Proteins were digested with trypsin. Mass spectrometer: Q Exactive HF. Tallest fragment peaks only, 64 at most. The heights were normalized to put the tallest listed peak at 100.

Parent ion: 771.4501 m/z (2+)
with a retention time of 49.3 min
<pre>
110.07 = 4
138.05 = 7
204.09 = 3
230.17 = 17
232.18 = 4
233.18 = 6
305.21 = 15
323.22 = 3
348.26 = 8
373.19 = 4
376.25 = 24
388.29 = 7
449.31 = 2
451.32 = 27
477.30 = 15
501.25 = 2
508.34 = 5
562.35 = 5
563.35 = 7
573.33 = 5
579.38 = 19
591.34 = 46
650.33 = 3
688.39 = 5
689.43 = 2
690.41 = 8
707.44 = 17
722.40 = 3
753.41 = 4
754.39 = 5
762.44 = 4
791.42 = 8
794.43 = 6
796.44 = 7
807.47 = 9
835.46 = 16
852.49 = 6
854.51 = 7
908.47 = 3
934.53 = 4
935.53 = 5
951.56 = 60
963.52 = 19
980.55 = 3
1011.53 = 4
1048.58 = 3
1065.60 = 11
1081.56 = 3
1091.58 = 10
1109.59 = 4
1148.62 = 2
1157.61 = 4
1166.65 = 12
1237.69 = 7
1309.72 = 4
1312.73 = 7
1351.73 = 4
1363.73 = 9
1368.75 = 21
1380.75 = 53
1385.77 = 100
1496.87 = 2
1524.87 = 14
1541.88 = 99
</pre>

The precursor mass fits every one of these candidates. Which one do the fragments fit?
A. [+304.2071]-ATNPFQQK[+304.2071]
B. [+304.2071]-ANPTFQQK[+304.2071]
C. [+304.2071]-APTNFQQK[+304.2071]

Option A. b and y ions matched: 14 for A, 10 for B and 10 for C.

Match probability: 99%
Fragment ions: 305.21 [intact tag], 348.26 [a1], 373.19 [int PFQ], 376.25 [b1], 449.31 [a2], 451.32 [y1], 477.30 [b2], 501.25 [int PFQQ], 562.35 [y2-17], 563.35 [a3], 573.33 [b3-18], 579.38 [y2], 591.34 [b3], 688.39 [b4], 689.43 [y3-18], 690.41 [y3-17], 707.44 [y3], 762.44 [precursor-18(2+)], 807.47 [a5], 835.46 [b5], 854.51 [y4], 934.53 [y5-17], 935.53 [a6], 951.56 [y5], 963.52 [b6], 1048.58 [y6-17], 1065.60 [y6], 1091.58 [b7], 1166.65 [y7]